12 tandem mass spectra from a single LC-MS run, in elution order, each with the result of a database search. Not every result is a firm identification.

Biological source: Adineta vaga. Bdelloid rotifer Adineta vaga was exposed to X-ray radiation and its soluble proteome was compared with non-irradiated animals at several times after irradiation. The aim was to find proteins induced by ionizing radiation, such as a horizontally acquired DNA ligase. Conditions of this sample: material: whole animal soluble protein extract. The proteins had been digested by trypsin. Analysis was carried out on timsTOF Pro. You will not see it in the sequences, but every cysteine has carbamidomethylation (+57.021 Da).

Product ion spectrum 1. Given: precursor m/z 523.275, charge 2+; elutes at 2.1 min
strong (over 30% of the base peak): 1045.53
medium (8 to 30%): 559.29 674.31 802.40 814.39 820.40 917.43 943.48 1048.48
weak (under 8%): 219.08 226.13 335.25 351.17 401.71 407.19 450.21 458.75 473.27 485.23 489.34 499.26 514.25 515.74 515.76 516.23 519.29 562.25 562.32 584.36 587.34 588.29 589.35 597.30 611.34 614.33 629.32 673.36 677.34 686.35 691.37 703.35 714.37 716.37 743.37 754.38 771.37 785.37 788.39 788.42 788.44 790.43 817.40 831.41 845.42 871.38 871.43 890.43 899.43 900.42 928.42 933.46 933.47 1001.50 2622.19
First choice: TRDQLQER (0.80)
Fragment matches:
| m/z | ion |
|---|---|
| 1045.53 | precursor |
| 788.39 | y6 |
| 673.36 | y5 |
| 614.33 | b5 |
| 771.37 | y6-17 |
| 871.43 | b7 |
| 597.30 | b5-17 |

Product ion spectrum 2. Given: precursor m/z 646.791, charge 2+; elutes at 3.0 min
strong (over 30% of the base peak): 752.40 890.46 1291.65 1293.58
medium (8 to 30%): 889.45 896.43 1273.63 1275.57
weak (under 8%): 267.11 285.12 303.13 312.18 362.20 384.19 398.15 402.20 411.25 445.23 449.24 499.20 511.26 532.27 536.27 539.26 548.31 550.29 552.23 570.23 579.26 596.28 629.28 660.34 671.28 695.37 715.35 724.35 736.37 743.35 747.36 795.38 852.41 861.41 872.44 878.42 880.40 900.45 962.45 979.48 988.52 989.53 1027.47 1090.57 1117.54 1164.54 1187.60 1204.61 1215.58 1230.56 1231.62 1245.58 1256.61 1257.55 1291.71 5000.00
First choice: NDTTNSQLDER (0.90)
Molecular formula: C49H81N17O24
Fragment matches:
| m/z | ion |
|---|---|
| 303.13 | a3 |
| 962.45 | y8 |
| 532.27 | y4 |
| 747.36 | y6 |
| 861.41 | y7 |
Another precursor seems to contribute: SNTVHGFHVHR, 2+, precursor 645.83. Ions: y2 312.18, b4 402.20, y3 411.25, b5 539.26, y4 548.31, b6 596.28, y5 695.37, b7 743.35, y6 752.40, b8 880.40, y7 889.45, y8 988.52

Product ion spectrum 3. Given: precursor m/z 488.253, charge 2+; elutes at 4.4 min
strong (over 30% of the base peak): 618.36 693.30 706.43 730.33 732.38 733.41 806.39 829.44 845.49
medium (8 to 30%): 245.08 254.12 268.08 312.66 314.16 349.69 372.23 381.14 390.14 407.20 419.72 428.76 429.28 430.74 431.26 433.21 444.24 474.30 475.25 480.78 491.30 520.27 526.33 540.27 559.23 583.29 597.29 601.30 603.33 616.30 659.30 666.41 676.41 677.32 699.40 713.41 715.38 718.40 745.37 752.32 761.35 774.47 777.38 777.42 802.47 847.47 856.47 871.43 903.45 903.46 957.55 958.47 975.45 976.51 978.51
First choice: DKEEVEVK (0.80)
Fragment matches:
| m/z | ion |
|---|---|
| 732.38 | y6 |
| 730.33 | b6 |
| 603.33 | y5 |
| 474.30 | y4 |
| 430.74 | y7^2+ |

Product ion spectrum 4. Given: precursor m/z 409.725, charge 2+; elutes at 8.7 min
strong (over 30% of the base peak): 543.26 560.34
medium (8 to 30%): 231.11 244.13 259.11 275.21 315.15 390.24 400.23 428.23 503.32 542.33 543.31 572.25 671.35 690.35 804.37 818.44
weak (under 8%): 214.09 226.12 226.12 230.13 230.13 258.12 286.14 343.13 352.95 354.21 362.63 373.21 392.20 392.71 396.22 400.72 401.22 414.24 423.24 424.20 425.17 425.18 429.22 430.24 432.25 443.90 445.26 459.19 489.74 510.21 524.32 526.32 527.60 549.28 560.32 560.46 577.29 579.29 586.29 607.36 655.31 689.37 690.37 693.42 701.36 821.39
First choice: [-17.0265]-QFGLDKK (0.80)
Fragment matches:
| m/z | ion |
|---|---|
| 560.34 | y5 |
| 390.24 | y3 |
| 818.44 | precursor |
| 503.32 | y4 |
| 231.11 | a2 |
| 275.21 | y2 |
| 244.13 | DK internal |
| 542.33 | y5-18 |
| 259.11 | b2 |
| 543.31 | y5-17 |
| 286.14 | GLD internal |
| 400.72 | precursor-18^2+ |
| 373.21 | y3-17 |
| 655.31 | b6-17 |
| 414.24 | GLDK internal |
| 354.21 | y6^2+ |
| 429.22 | b4 |

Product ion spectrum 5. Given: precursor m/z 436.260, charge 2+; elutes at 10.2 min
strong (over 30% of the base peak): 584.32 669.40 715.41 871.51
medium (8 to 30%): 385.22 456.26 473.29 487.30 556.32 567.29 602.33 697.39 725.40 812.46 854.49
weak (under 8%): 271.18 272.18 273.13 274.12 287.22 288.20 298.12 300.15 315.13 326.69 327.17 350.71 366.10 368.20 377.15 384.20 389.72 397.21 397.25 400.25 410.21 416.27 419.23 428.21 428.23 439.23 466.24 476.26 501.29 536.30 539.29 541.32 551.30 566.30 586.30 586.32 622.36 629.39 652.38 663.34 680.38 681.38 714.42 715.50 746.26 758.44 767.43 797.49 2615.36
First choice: RLDAQLR (0.95)
Molecular formula: C36H66N14O11
Fragment matches:
| m/z | ion |
|---|---|
| 871.51 | precursor |
| 715.41 | y6 |
| 584.32 | b5 |
| 669.40 | a6 |
| 385.22 | b3 |
| 602.33 | y5 |
| 697.39 | b6 |
| 487.30 | y4 |
| 556.32 | a5 |
| 567.29 | b5-17 |
| 456.26 | b4 |
| 439.23 | b4-17 |
| 368.20 | b3-17 |
| 288.20 | y2 |
| 271.18 | y2-17 |
| 300.15 | LDA internal |
| 566.30 | b5-18 |
| 680.38 | b6-17 |
| 315.13 | DAQ internal |

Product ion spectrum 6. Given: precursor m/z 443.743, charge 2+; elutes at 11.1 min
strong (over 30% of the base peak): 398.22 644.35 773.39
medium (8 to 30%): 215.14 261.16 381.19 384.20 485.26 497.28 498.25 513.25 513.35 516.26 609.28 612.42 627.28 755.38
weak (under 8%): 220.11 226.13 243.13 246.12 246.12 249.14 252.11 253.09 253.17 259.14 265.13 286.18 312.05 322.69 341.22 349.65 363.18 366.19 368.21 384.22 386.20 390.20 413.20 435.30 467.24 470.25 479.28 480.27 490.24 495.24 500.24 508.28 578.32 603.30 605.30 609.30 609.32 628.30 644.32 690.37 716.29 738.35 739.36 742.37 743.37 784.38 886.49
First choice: IEFVHNK (0.80)
Fragment matches:
| m/z | ion |
|---|---|
| 773.39 | y6 |
| 644.35 | y5 |
| 398.22 | y3 |
| 513.25 | EFVH internal |
| 755.38 | y6-18 |
| 497.28 | y4 |
| 384.20 | FVH internal |
| 381.19 | y3-17 |
| 498.25 | FVHN internal |
| 215.14 | a2 |
| 261.16 | y2 |
| 243.13 | b2 |
| 390.20 | b3 |
| 249.14 | y4^2+ |
| 252.11 | HN internal |

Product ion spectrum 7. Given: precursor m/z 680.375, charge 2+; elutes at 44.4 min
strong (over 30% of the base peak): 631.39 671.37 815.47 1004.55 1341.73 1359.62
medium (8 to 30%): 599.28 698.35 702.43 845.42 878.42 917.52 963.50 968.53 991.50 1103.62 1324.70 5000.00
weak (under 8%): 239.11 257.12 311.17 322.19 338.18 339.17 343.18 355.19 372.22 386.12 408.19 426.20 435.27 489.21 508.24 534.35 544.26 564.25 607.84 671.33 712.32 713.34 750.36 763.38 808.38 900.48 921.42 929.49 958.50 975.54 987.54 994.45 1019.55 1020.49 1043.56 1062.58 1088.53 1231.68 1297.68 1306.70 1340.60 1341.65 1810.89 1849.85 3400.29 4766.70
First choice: QQVSTNAPVLFR (0.99)
Molecular formula: C60H98N18O18
Fragment matches:
| m/z | ion |
|---|---|
| 671.37 | precursor-18^2+ |
| 631.39 | y5 |
| 1004.55 | y9 |
| 1103.62 | y10 |
| 702.43 | y6 |
| 917.52 | y8 |
| 339.17 | b3-17 |
| 712.32 | b7-17 |
| 338.18 | b3-18 |
| 257.12 | b2 |
| 426.20 | b4-17 |
| 322.19 | y2 |
| 435.27 | y3 |
| 1231.68 | y11 |
| 534.35 | y4 |

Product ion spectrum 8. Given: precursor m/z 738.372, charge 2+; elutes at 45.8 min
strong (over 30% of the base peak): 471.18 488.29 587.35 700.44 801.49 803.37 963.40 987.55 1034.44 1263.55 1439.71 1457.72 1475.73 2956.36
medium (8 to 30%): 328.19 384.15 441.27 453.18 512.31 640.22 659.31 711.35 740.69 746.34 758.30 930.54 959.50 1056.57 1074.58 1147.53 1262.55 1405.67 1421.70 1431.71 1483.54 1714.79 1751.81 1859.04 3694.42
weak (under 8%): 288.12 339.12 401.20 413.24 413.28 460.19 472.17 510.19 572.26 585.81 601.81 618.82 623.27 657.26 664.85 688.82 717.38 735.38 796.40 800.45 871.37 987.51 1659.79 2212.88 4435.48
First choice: DGTNSEATLVELAR (0.90)
Molecular formula: C60H102N18O25
Fragment matches:
| m/z | ion |
|---|---|
| 1475.73 | precursor |
| 801.49 | y7 |
| 700.44 | y6 |
| 587.35 | y5 |
| 488.29 | y4 |
| 758.30 | b8-18 |
| 657.26 | b7-18 |
| 871.37 | b9-18 |

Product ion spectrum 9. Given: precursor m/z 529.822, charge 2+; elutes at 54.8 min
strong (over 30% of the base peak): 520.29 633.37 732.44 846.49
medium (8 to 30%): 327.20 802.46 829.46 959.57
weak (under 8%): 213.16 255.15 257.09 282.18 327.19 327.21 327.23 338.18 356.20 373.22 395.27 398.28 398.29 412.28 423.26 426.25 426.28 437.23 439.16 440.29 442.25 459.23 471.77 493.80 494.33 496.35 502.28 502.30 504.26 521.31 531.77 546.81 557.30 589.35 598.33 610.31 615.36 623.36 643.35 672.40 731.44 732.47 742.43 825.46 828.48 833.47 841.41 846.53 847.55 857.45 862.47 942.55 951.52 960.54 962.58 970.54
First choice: VLNVIFTPR (0.95)
Molecular formula: C50H83N13O12 | From protein: Ig-like domain-containing protein (EDS130_LOCUS30533, A0A816GQ86)
Fragment matches:
| m/z | ion |
|---|---|
| 633.37 | y5 |
| 846.49 | y7 |
| 520.29 | y4 |
| 732.44 | y6 |
| 327.20 | b3 |
| 959.57 | y8 |
| 829.46 | y7-17 |
| 373.22 | y3 |
| 356.20 | y3-17 |
| 502.28 | y4-18 |
| 615.36 | y5-18 |
| 942.55 | y8-17 |
| 521.31 | precursor-17^2+ |
| 255.15 | y2-17 |
| 398.28 | a4 |
| 213.16 | b2 |
| 828.48 | y7-18 |
| 471.77 | y8-17^2+ |
| 426.28 | b4 |

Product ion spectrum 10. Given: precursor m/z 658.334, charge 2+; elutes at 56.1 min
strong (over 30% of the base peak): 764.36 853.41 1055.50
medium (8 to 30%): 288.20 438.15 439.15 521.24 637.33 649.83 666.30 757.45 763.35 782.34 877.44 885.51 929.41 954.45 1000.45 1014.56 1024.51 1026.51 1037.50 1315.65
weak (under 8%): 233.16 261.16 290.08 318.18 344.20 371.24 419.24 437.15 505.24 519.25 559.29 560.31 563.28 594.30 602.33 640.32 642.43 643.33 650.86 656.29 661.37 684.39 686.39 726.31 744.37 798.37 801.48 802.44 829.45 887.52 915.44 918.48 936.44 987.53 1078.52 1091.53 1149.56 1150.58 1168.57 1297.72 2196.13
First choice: FLTTSESFDIR (0.98)
Molecular formula: C59H90N14O20
Fragment matches:
| m/z | ion |
|---|---|
| 1055.50 | y9 |
| 853.41 | y7 |
| 954.45 | y8 |
| 637.33 | y5 |
| 1315.65 | precursor |
| 288.20 | y2 |
| 1037.50 | y9-18 |
| 1150.58 | y10-18 |
| 519.25 | y9-18^2+ |
| 261.16 | b2 |
| 936.44 | y8-18 |
| 344.20 | b3-18 |
| 233.16 | a2 |

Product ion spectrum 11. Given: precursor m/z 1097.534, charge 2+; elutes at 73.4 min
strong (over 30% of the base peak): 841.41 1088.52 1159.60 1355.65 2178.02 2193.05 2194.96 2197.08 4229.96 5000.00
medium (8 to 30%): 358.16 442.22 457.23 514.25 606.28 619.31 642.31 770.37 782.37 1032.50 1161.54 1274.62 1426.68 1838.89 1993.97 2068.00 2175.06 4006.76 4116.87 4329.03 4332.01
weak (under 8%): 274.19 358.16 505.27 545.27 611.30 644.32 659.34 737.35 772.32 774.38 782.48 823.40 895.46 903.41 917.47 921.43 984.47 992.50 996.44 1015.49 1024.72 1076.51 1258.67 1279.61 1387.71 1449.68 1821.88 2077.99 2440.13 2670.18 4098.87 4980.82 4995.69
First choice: [+42.0106]-SVEVGQQAPEFTLFNTEQK (0.90)
Molecular formula: C97H148N24O34
Fragment matches:
| m/z | ion |
|---|---|
| 841.41 | b8 |
| 1088.52 | precursor-18^2+ |
| 770.37 | b7 |
| 514.25 | b5 |
| 619.31 | y5 |
| 358.16 | b3 |
| 457.23 | b4 |
| 642.31 | b6 |
| 505.27 | y4 |
| 921.43 | b9-17 |
| 823.40 | b8-18 |

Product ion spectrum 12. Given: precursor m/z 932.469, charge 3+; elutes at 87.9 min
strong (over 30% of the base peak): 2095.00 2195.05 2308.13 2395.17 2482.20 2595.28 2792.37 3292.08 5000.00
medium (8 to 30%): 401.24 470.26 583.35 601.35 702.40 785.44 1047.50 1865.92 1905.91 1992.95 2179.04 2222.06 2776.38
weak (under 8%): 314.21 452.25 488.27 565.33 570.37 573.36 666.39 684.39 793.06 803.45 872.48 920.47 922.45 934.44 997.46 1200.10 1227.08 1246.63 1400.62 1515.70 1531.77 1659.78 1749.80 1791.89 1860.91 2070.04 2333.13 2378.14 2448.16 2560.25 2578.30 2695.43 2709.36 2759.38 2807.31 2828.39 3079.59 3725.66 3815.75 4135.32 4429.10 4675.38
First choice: SIISSLTSDNEYPIVAVQLPM[+15.9949]MNEK (0.20); else SIISSLSTDNEYPIVAVQLPM[+15.9949]MNEK (0.10); else SIISSLSTDNEYPIVAVQLPMM[+15.9949]NEK (0.10)
Fragment matches under the best match:
| m/z | ion |
|---|---|
| 2195.05 | y19 |
| 2482.20 | y22 |
| 2595.28 | y23 |
| 2308.13 | y20 |
| 2395.17 | y21 |
| 1047.50 | y18^2+ |
| 583.35 | b6-18 |
| 601.35 | b6 |
| 401.24 | b4 |
| 702.40 | b7 |
| 470.26 | b5-18 |
| 573.36 | a6 |
| 684.39 | b7-18 |
| 314.21 | b3 |
| 488.27 | b5 |
| 2378.14 | y21-17 |